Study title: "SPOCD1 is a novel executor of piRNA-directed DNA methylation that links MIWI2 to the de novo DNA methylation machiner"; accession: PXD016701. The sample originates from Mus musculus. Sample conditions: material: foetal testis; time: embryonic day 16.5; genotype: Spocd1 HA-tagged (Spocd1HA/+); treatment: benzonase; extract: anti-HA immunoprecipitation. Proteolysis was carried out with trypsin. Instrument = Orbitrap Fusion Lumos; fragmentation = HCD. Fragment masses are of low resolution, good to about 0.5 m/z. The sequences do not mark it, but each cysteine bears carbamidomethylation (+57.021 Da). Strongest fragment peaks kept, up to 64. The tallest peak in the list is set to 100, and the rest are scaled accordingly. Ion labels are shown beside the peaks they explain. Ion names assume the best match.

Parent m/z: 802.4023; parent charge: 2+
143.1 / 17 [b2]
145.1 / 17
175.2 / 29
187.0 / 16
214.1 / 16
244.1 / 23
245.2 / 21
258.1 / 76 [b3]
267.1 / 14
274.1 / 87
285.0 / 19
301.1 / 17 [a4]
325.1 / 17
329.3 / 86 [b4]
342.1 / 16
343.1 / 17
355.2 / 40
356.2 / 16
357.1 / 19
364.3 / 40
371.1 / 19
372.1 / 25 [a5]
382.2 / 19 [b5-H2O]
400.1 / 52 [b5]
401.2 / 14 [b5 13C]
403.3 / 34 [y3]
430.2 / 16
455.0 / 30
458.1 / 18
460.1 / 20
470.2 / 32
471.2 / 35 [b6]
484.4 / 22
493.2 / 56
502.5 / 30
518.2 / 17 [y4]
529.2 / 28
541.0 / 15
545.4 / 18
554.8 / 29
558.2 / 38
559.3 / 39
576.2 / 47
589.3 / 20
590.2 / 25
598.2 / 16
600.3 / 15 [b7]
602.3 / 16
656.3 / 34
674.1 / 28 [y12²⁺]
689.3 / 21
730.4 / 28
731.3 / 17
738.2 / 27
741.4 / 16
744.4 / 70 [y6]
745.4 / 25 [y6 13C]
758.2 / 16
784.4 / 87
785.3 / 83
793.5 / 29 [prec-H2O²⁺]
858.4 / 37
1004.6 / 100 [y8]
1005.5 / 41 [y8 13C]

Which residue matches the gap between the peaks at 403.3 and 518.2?
The distance between the peaks is 114.9, which fits the residue mass of aspartate (D), 115.0.

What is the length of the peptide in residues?
Number of residues: 15.

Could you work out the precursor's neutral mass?
By the relation M = (m/z − 1.00728) × 2, M is 1602.790 Da.

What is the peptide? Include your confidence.
AADAAAEPYPEDKKK
Certainty: confident

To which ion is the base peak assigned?
m/z 1004.6 is identified as y8, representing the last 8 residues (PYPEDKKK), charge 1+.

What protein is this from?
Calcium uptake protein 1, mitochondrial (Micu1, Q8VCX5), residues 89 to 103.

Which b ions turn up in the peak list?
b2, b3, b4, b5, b6 and b7.